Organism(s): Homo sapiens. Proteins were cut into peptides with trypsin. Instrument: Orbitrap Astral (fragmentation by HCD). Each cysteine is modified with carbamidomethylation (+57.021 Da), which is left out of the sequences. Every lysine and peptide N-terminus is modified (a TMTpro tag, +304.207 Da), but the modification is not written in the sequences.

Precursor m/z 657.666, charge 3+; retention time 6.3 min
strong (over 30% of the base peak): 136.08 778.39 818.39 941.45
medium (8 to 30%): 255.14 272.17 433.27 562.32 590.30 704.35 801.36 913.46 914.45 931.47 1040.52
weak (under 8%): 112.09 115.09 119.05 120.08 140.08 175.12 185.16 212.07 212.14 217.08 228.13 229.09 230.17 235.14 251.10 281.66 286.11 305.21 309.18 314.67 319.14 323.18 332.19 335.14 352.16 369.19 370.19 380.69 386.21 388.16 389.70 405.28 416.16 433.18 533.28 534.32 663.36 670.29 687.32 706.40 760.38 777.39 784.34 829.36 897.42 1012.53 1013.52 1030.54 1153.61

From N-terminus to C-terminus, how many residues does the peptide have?
Residue count: 14.

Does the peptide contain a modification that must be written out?
No, none to report.

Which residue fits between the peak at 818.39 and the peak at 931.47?
The gap comes to 113.08. The residue that fits is leucine or isoleucine (L/I), residue mass 113.08.

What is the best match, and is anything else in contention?
QETDYVLNNGFNPR (confidence 0.99)

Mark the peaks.
- 112.09: R-NH3 immonium
- 120.08: F immonium
- 136.08: Y immonium
- 175.12: y1
- 217.08: internal-TD
- 228.13: internal-LN
- 229.09: internal-NN
- 255.14: y2-NH3
- 272.17: y2
- 286.11: internal-NNG
- 305.21: cleaved tag
- 319.14: internal-NGF
- 369.19: y3-NH3
- 386.21: y3
- 405.28: a1
- 433.18: internal-NNGF
- 433.27: b1
- 533.28: y4
- 534.32: a2
- 562.32: b2
- 590.30: y5
- 663.36: b3
- 687.32: y6-NH3
- 704.35: y6
- 760.38: b4-H2O
- 778.39: b4
- 801.36: y7-NH3
- 818.39: y7
- 913.46: a5
- 914.45: y8-NH3
- 931.47: y8
- 941.45: b5
- 1012.53: a6
- 1013.52: y9-NH3
- 1030.54: y9
- 1040.52: b6
- 1153.61: b7

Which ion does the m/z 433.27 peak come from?
The identity of the m/z 433.27 peak is b1: the first residue (Q), charge 1+.

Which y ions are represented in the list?
y1, y2, y3, y4, y5, y6, y7, y8 and y9.